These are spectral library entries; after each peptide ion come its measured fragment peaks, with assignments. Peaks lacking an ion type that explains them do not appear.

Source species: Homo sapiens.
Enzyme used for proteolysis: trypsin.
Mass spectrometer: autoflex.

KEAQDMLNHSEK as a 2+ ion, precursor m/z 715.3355
230.152 366 a(2)
569.258 214 b(10)-NH3^2
614.291 195 y(5)
633.287 159 b(11)-H2O^2
633.781 457 b(11)-NH3^2
642.283 234 b(11)^2
651.290 340 y(11)^2
706.334 691 precursor-H2O^2
706.824 999 precursor-NH3^2
858.415 315 y(7)
973.433 313 y(8)
1067.489 230 b(9)
1172.532 425 y(10)
Match confidence: very strong, 98%

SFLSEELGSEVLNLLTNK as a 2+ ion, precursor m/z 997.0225
235.108 213 b(2)
348.187 116 b(3)
362.199 459 y(3)
459.207 193 internal-LSEE
475.287 323 y(4)
546.252 337 b(5)-H2O
564.257 122 b(5)
588.372 433 y(5)
675.295 303 b(6)-H2O
693.305 999 b(6)
702.413 701 y(6)
778.396 115 a(7)
788.383 158 b(7)-H2O
806.393 758 b(7)
814.433 100 y(15)-H2O^2
815.491 633 y(7)
845.392 96 b(8)-H2O
863.417 422 b(8)
879.977 334 y(16)^2
914.568 247 y(8)
950.444 234 b(9)
988.523 265 precursor-NH3^2
1043.606 323 y(9)
1130.644 291 y(10)
1178.550 166 b(11)
1187.656 810 y(11)
1300.753 215 y(12)
1301.746 276 y(12) isotope
Match confidence: very strong, 99%

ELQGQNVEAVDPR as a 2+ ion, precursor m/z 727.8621
272.170 925 y(2)
371.187 263 b(3)
387.196 999 y(3)
652.310 190 b(6)-H2O
686.341 760 y(6)
751.378 193 b(7)-H2O
767.386 205 y(7)-H2O
785.412 894 y(7)
899.447 391 y(8)
1027.513 199 y(9)
1051.503 268 b(10)-NH3
1068.543 259 b(10)
1084.529 294 y(10)
Match confidence: very strong, 99%

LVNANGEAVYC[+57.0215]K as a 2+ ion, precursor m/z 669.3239
258.105 96 internal-GEA
290.115 100 y(2)-NH3
300.129 205 internal-NAN
300.153 101 internal-EAV
307.147 104 y(2)
372.148 104 internal-ANGE
398.234 200 b(4)
470.203 551 y(3)
495.256 110 b(5)-NH3
497.221 138 y(9)-H2O^2
552.279 109 b(6)-NH3
554.744 120 y(10)-NH3^2
569.268 600 y(4)
640.306 613 y(5)
660.815 103 precursor-NH3^2
826.375 999 y(7)
851.410 127 b(9)-NH3
940.418 883 y(8)
1011.462 360 y(9)
1012.463 370 y(9) isotope
1108.472 231 y(10)-NH3
1125.495 888 y(10)
Match confidence: very strong, 99%